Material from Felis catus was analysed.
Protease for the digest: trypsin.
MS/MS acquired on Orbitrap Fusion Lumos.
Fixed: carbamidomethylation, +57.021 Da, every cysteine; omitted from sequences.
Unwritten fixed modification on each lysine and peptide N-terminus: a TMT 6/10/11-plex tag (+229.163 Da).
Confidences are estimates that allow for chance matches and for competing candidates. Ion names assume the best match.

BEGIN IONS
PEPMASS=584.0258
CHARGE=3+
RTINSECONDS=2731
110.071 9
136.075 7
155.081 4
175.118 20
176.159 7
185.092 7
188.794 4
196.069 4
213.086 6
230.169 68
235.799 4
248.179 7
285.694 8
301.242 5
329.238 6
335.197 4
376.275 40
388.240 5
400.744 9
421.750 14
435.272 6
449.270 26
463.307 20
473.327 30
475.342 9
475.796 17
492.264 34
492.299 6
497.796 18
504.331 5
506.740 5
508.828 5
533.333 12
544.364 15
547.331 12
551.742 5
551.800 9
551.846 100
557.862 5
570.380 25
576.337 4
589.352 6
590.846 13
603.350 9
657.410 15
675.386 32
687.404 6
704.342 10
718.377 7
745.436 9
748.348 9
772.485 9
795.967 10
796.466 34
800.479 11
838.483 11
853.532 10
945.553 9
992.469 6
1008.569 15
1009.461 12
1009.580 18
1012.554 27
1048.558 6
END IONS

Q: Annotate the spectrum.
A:
y1	376.275
y2	473.327
y3	570.380
y3++	285.694
y4	657.410
y6	853.532
y7++	475.796
b5	800.479
b5++	400.744
b6++	449.270
b7++	497.796
b8++	547.331
b9++	590.846
b4-H2O++	335.197
a5	772.485
cleaved tag	230.169

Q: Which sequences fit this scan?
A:
1. REATLPPVSPPK | high

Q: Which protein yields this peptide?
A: Eukaryotic translation initiation factor 4 gamma 1 (EIF4G1, A0ABI7YJP0), residues 1233 to 1244.

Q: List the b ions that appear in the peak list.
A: b5, b6, b7, b8 and b9.